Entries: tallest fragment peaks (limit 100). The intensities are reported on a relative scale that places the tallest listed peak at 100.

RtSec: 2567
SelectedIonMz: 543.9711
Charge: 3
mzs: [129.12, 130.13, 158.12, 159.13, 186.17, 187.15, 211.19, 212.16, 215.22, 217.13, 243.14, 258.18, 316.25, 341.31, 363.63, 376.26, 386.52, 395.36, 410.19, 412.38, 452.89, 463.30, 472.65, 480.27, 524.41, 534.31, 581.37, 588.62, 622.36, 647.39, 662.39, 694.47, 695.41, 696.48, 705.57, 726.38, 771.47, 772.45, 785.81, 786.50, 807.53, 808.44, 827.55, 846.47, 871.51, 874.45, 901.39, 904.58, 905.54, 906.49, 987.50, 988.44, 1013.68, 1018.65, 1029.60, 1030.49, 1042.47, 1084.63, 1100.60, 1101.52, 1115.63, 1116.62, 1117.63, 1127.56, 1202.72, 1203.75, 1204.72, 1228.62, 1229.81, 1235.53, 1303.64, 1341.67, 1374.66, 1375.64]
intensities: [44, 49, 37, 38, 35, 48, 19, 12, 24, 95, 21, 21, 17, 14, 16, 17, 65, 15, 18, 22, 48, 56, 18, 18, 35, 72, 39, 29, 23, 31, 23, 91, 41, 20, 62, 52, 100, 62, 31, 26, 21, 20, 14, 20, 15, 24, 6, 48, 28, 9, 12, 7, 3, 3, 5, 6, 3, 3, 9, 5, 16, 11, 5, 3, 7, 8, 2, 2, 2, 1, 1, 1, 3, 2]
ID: NANKSPNPLLTFSVK
Confidence in the match: almost certain
Molecular formula: C73H120N20O22 | Theoretical neutral mass: 1628.8886 Da | Intensity explained: 41% | Neutral mass: 1628.891 Da
Fragment assignments: y(4)+ 480.27, y(5)+ +T 581.37, y(6)+ +L 694.47, y(7)+ +L 807.53, y(8)+ +P 904.58, y(8)++ 452.89, y(9)+ +N 1018.65, y(10)+ +P 1115.63, y(11)+ +S 1202.72, b(2)+ +NA 186.17, b(5)++ +NKS 258.18, b(7)+ +PN 726.38, b(7)++ 363.63, b(8)++ +P 412.38, y(1)-H2O+ 129.12, y(1)-NH3+ 130.13, y(3)-NH3+ 316.25, y(4)-NH3+ 463.30, y(7)-H2O++ 395.36, b(4)-H2O+ 410.19, a(2)+ 158.12, y(6)+ 13C 695.41, y(8)+ 13C 905.54, y(10)+ 13C 1116.62

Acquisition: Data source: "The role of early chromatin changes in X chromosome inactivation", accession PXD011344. The sample material stems from Mus musculus. Experimental condition: strain: TX1072 female embryonic stem cell line or derived clone; material: embryonic stem cell nuclear extract; extract: anti-FLAG immunoprecipitation, on-bead digest. Digestion enzyme: trypsin. Fragment spectra were generated by HCD and measured on Orbitrap Fusion. Expect fragment mass errors of up to 0.5 m/z.